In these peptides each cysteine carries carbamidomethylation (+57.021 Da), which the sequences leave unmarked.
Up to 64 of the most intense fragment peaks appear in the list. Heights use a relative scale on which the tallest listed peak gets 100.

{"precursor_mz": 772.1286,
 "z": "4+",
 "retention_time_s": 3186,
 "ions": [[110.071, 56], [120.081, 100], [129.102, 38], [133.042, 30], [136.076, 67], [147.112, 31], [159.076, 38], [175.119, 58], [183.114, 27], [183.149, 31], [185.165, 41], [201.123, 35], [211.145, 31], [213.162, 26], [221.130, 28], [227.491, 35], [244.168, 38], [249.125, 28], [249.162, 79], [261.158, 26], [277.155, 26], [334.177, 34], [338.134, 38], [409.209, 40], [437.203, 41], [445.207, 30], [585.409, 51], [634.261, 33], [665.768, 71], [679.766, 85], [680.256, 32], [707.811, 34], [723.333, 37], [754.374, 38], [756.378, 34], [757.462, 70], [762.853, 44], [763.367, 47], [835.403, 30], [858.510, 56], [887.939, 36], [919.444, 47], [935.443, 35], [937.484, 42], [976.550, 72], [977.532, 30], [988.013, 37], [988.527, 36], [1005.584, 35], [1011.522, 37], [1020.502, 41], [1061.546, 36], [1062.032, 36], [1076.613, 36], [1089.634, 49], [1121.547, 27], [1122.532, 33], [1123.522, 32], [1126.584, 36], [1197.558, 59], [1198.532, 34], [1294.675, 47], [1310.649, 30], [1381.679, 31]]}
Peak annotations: 110.071 [Imm-H] | 120.081 [Imm-F] | 133.042 [Imm-C(cam)] | 159.076 [b2+] | 175.119 [y1+] | 585.409 [y5+] | 754.374 [y28++++] | 757.462 [y7+] | 858.510 [y8+] | 887.939 [y16++] | 937.484 [y17++] | 988.527 [y9-NH3+] | 1005.584 [y9+] | 1061.546 [y19++] | 1076.613 [y10+] | 1294.675 [y12+]
Ranked matches:
1. ASPGHTPGCVTFVLN(+0.98)DHSMAFTGDALLIR | highly likely
Molecular formula: C135H209N37O42S2
Precursor error: +1.8 ppm
Bond coverage: 12 of 28
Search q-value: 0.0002
Protein's organism: Bos taurus
Stretches of unproven order: P3-V10, T11-F12, L14-H17, S18-M19, G23-D24, A25-I28

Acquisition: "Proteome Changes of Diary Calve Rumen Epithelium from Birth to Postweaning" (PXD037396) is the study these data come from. Organism(s): Bos taurus. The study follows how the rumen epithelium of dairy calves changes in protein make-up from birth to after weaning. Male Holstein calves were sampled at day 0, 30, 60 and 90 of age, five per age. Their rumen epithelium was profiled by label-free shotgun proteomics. Sample details: strain: Holstein; material: rumen epithelium. The protease used was trypsin. Setup: Q Exactive HF, HCD.